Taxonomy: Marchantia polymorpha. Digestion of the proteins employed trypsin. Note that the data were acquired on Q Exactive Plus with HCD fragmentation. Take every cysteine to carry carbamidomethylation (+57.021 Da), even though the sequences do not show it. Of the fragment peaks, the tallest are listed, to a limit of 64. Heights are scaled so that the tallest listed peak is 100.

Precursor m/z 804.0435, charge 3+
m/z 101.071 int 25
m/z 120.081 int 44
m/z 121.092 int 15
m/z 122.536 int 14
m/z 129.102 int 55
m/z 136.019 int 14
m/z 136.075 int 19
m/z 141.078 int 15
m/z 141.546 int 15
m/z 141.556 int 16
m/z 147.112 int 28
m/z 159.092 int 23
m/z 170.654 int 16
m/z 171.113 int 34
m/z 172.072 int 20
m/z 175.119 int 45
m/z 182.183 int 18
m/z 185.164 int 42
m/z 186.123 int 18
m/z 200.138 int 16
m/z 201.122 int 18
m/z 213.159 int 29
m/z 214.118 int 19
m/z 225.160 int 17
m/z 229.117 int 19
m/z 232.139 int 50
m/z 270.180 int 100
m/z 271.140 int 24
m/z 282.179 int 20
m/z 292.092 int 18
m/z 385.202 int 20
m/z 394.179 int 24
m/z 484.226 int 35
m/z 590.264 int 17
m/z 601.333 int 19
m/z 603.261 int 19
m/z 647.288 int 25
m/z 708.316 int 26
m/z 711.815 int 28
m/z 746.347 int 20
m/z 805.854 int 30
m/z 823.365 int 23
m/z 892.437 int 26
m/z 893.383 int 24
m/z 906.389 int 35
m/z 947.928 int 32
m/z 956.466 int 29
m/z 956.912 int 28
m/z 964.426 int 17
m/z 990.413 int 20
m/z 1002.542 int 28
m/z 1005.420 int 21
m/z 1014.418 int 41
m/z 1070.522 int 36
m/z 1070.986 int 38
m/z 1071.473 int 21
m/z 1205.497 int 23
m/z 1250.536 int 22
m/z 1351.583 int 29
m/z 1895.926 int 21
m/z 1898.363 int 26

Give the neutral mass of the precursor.
M = (m/z − 1.00728) × 3 = 2409.109 Da.

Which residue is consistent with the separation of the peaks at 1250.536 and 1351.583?
Observed 101.047, residue mass 101.048, matched to threonine (T).

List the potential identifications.
LGVLDTSNGMATANTAM(ox)VYHDGR, probability 99%

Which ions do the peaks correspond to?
{"b3": 270.180, "y2": 232.139, "y1": 175.119, "int. VL-CO": 185.164, "y19(2+)": 1014.418, "y20(2+)": 1070.986, "y4": 484.226, "y17(2+)": 906.389, "b2": 171.113, "y18-H2O(2+)": 947.928, "y15(2+)": 805.854, "int. VL": 213.159, "y12": 1351.583, "y18(2+)": 956.912, "y13(2+)": 711.815, "y5": 647.288, "y7": 893.383, "y11": 1250.536, "y19-H2O(2+)": 1005.420, "y6": 746.347, "int. NG": 172.072, "immonium Y": 136.075, "int. LD": 229.117, "int. LD-CO": 201.122, "y8": 964.426, "y10(2+)": 590.264}

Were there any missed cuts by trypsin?
No.

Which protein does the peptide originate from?
carotenoid 9,10-dioxygenase (AXG93_4875s1080, A0A176WMU8), residues 242 to 264; number of other genes with the same peptide: 1.

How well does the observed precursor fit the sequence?
Since the calculated m/z is 804.0424, the error works out to +1.4 ppm.

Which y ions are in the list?
y1, y2, y4, y5, y6, y7, y8, y10, y11, y12, y13, y15, y17, y18, y19 and y20.